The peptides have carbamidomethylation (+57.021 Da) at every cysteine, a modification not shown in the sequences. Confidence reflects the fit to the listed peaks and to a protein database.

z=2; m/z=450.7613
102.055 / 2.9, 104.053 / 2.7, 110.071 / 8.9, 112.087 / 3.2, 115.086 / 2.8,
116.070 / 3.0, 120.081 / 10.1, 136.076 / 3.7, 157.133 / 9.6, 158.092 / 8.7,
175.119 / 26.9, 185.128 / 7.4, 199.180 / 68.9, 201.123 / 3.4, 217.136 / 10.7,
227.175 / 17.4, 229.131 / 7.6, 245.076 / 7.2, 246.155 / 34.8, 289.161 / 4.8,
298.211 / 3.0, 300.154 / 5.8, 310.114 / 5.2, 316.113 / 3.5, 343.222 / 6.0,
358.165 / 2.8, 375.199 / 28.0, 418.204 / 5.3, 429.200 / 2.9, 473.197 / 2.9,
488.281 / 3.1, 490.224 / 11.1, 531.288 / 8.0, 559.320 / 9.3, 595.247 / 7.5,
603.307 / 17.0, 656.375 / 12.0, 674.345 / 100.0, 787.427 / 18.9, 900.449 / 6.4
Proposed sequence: IIALDEAR, secure, 99%
Modified residues: none
Error: +0.5 ppm
Intensity explained: 77%
Bond coverage: 7 of 7
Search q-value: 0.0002
From protein: Competence protein ComEA helix-hairpin-helix repeat region (HMPREF9195_00859, A0AA87NN62)
Position in protein: 699-706
Observed mass: 899.508 Da
Residues whose order the peaks leave open: none
Interpreted peaks:
102.055 / 2.9 "imm(E)", 104.053 / 2.7 "?", 110.071 / 8.9 "?", 112.087 / 3.2 "imm(R-NH3)", 115.086 / 2.8 "?",
116.070 / 3.0 "?", 120.081 / 10.1 "?", 136.076 / 3.7 "?", 157.133 / 9.6 "int IA-CO", 158.092 / 8.7 "y1-NH3",
175.119 / 26.9 "y1", 185.128 / 7.4 "int IA", 199.180 / 68.9 "a2", 201.123 / 3.4 "?", 217.136 / 10.7 "?",
227.175 / 17.4 "b2", 229.131 / 7.6 "y2-NH3", 245.076 / 7.2 "int DE", 246.155 / 34.8 "y2", 289.161 / 4.8 "?",
298.211 / 3.0 "b3", 300.154 / 5.8 "int ALD", 310.114 / 5.2 "?", 316.113 / 3.5 "int DEA", 343.222 / 6.0 "?",
358.165 / 2.8 "?", 375.199 / 28.0 "y3", 418.204 / 5.3 "?", 429.200 / 2.9 "int ALDE", 473.197 / 2.9 "y4-NH3",
488.281 / 3.1 "?", 490.224 / 11.1 "y4", 531.288 / 8.0 "?", 559.320 / 9.3 "?", 595.247 / 7.5 "?",
603.307 / 17.0 "y5", 656.375 / 12.0 "?", 674.345 / 100.0 "y6", 787.427 / 18.9 "y7", 900.449 / 6.4 "?"

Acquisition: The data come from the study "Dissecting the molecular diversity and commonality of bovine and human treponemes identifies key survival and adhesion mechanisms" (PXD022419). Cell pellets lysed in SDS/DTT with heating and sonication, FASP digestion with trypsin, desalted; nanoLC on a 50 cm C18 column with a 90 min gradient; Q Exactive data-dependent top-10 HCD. Experimental condition: material: cell pellet. The protease used was trypsin. Source instrument: Q Exactive.